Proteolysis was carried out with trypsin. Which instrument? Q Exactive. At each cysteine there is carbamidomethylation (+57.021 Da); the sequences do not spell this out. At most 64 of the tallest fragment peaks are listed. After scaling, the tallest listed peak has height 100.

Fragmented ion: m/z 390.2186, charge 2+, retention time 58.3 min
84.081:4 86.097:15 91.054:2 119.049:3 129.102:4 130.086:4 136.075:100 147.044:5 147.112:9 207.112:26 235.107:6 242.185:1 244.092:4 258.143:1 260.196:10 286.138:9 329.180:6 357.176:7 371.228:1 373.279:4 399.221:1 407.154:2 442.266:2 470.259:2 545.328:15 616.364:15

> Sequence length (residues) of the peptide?
7 residues in total.

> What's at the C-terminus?
Lysine (K)

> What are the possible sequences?
#1 YAGDIIK - confident

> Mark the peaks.
84.081 Imm-K-NH3
86.097 Imm-L/I
129.102 y1-H2O
130.086 y1-NH3
136.075 Imm-Y
147.112 y1
207.112 a2
235.107 b2
242.185 y2-H2O
244.092 int(AGD)
260.196 y2
286.138 int(GDI)
357.176 int(AGDI)
373.279 y3
399.221 int(GDII)
407.154 b4
545.328 y5
616.364 y6